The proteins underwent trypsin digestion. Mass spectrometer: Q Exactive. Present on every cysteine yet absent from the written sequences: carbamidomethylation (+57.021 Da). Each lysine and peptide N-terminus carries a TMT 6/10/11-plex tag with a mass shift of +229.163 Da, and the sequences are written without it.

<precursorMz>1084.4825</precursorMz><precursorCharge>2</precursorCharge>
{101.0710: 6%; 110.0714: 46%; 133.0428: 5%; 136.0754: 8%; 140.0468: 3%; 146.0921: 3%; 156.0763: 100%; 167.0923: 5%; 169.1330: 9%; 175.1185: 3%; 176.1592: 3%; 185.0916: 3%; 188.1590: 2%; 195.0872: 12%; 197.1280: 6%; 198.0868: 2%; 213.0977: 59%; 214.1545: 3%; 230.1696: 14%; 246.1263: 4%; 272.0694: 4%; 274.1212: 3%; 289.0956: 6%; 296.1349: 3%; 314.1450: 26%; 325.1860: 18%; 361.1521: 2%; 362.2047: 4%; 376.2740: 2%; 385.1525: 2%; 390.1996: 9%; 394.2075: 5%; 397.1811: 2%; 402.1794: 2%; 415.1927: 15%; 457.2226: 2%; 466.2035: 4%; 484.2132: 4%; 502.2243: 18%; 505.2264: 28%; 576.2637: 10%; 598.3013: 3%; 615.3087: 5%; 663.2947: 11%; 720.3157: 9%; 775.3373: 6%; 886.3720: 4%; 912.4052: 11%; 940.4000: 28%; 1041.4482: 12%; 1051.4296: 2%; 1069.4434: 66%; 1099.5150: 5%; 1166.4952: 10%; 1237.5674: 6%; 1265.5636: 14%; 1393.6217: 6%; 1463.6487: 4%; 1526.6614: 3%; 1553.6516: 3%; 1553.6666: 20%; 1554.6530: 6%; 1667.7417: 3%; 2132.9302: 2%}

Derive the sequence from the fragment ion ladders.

Precursor m/z 1084.4825 at 2+ works out to 2166.950 Da neutral mass.

y series, C-terminal residue first, counted from water plus a proton (19.018):
y1 156.0763: +137.0585 = H
y2 213.0977: +57.0214 = G
y3 314.1450: +101.0473 = T
y4 415.1927: +101.0477 = T
y5 502.2243: +87.0316 = S
y6 615.3087: +113.0844 = L/I
y7 775.3373: +160.0286 = C(+57.02)
y? 1099.5150: +324.1777 = an unresolved gap
Last y ion to MH+: 1068.44 = an unresolved gap

For the b series, read from the N-terminus and start from a proton (1.007):
b1 390.1996: +389.1923 = C(+57.02) with the terminal +229.16
b2 505.2264: +115.0268 = D
b3 576.2637: +71.0373 = A
b4 663.2947: +87.0310 = S
b5 720.3157: +57.0210 = G
b7 940.4000: +220.0843 = possibly G + Y (order not shown)
b8 1069.4434: +129.0434 = E
b9 1166.4952: +97.0518 = P
b10 1265.5636: +99.0684 = V
b11 1393.6217: +128.0581 = Q
b12 1553.6516: +160.0299 = C(+57.02)

So far the sequence reads CDASG<gap 220.0843>EPVQCLSTTGH, with masses in place of the unread parts. Mass does not tell L from I, so L stands for either.

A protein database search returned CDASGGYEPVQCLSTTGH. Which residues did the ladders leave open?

GY accounts for the 220.0843 gap (calc. 220.085).
The peptide's calculated mass is 2166.951 Da.

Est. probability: 99%
Labelled peaks:
Imm-Q: 101.07
Imm-H: 110.07
Imm-C(cam): 133.04
Imm-Y: 136.08
y1: 156.08
internal PV-CO: 169.13
y2-H2O: 195.09
internal PV: 197.13
y2: 213.10
tag ion: 230.17
internal CL-CO: 246.13
internal CL: 274.12
internal QC: 289.10
y3-H2O: 296.13
y3: 314.15
internal PVQ: 325.19
internal CLS: 361.15
a1: 362.20
b1: 390.20
y4-H2O: 397.18
internal QCL: 402.18
y4: 415.19
y5-H2O: 484.21
y5: 502.22
b2: 505.23
b3: 576.26
internal PVQCL: 598.30
y6: 615.31
b4: 663.29
b5: 720.32
y7: 775.34
y8-NH3: 886.37
a7: 912.41
b7: 940.40
a8: 1041.45
b8-H2O: 1051.43
b8: 1069.44
y10: 1099.52
b9: 1166.50
a10: 1237.57
b10: 1265.56
b11: 1393.62
b12: 1553.65